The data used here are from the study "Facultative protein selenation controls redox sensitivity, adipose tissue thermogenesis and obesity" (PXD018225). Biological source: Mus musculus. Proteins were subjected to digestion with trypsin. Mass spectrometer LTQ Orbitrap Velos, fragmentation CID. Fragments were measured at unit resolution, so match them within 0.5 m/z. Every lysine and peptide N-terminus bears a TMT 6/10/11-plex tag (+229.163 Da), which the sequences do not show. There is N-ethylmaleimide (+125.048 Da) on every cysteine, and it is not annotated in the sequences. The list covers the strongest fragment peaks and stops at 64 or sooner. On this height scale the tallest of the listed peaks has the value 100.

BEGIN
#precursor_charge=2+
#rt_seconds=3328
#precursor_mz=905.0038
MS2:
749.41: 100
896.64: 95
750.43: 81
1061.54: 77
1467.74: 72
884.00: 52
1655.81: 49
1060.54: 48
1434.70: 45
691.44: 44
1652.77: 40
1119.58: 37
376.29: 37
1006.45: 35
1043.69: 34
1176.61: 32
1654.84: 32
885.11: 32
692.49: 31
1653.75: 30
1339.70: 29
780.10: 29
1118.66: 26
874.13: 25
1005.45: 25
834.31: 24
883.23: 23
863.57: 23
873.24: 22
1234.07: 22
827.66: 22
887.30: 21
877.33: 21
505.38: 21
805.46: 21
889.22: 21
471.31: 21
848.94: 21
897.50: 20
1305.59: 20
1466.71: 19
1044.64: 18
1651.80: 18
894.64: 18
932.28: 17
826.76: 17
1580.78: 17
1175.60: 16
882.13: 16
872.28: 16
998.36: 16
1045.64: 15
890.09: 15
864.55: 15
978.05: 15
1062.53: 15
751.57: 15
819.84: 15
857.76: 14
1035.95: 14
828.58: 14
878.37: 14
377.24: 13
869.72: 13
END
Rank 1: IGAYDQQIWEK [99%]
PTMs: only the fixed ones
Mass error: +3.1 ppm
Matched intensity: 22%
Bonds covered: 9 of 10
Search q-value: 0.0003
Peak labels: 376.29: y1+ | 505.38: y2+ | 691.44: y3+ | 1060.54: y6+ | 1175.60: y7+ | 1466.71: y10+ | 471.31: b3+ | 749.41: b5+ | 877.33: b6+ | 1005.45: b7+ | 1118.66: b8+ | 377.24: y1+ iso1 | 878.37: b6+ iso1